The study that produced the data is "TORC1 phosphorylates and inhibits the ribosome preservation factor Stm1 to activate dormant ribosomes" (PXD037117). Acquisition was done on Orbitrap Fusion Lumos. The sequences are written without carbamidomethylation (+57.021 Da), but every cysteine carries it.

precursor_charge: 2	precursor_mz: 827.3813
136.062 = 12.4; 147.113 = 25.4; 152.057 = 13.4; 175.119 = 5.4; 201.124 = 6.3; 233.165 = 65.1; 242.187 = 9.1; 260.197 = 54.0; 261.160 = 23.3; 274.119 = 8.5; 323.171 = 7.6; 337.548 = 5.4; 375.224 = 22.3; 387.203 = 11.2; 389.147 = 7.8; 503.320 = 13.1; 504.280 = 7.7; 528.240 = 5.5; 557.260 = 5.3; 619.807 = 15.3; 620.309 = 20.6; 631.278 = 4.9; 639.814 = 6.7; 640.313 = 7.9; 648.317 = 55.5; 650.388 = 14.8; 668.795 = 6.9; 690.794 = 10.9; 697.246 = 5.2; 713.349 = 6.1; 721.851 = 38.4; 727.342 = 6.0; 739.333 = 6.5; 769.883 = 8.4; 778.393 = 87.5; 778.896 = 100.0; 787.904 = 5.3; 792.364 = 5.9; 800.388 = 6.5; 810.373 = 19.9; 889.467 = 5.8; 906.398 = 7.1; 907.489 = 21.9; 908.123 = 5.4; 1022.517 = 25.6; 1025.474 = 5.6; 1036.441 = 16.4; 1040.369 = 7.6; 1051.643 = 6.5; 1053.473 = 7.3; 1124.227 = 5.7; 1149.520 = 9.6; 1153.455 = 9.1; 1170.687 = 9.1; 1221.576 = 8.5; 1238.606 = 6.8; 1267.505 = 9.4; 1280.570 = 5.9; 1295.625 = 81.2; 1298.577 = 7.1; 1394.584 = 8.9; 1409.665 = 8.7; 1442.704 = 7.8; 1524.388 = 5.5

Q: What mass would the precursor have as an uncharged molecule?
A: Multiplying (m/z − 1.00728) by 2 gives a neutral mass of 1652.748 Da.

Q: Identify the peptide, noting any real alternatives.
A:
  LFGS(ph)FDEQFKDLK [0.99]

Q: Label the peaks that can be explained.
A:
y1 147.113
y2 260.197
y3 375.224
y4 503.320
y5 650.388
y7 907.489
y8 1022.517
y10++ 668.795
b2 261.160
y2-H2O 242.187
y10-H3PO4 1238.606
y10-H3PO4++ 619.807
y11-H3PO4 1295.625
y11-H3PO4++ 648.317
y12-H3PO4 1442.704
y12-H3PO4++ 721.851
b4-H3PO4 387.203
b8-H3PO4 906.398
b9-H3PO4 1053.473
b12-H3PO4 1409.665
a2 233.165
precursor-H3PO4++ 778.393
internal-FKDL 504.280
y10-H3PO4++ M+1 620.309
precursor-H3PO4++ M+1 778.896